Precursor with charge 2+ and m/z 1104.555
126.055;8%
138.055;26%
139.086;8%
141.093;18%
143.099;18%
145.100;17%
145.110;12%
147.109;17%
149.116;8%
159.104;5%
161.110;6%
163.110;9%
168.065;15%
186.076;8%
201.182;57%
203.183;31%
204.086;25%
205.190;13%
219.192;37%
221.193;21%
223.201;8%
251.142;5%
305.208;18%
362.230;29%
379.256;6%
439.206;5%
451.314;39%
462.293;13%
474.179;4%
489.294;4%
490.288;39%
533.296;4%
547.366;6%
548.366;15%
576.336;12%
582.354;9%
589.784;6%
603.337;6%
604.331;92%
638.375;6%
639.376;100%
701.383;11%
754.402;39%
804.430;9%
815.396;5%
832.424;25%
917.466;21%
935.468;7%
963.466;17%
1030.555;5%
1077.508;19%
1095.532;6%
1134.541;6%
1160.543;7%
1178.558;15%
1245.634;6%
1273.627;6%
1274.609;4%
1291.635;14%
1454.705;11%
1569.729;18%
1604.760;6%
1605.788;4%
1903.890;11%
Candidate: [iTRAQ8plex]-GQNPMMNTIYN[Deamidated]GMK[iTRAQ8plex]
How sure: 99%
Theoretical neutral mass: 2207.0998 Da; Bond coverage: 13 of 13; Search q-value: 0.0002; Precursor neutral mass: 2207.095 Da; Residues the ladder does not order: none
Annotation: 305.208 = cleaved tag | 362.230 = b1 | 451.314 = y1 | 462.293 = a2 | 474.179 = internal NPMM | 490.288 = b2 | 576.336 = a3 | 582.354 = y2 | 604.331 = b3 | 639.376 = y3 | 701.383 = b4 | 754.402 = y4 | 804.430 = a5 | 815.396 = b5-17 | 832.424 = b5 | 917.466 = y5 | 935.468 = a6 | 963.466 = b6 | 1030.555 = y6 | 1077.508 = b7 | 1095.532 = parent-18(2+) | 1160.543 = b8-18 | 1178.558 = b8 | 1245.634 = y8 | 1273.627 = b9-18 | 1274.609 = b9-17 | 1291.635 = b9 | 1454.705 = b10 | 1569.729 = b11 | 1604.760 = y11

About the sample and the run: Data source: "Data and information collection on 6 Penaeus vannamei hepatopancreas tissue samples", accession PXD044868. Origin (species): Penaeus vannamei. The sample: material: hepatopancreas; treatment: white spot syndrome virus infection; time: 12 h post infection. The peptides come from proteins digested with trypsin. Spectrometer: Q Exactive HF.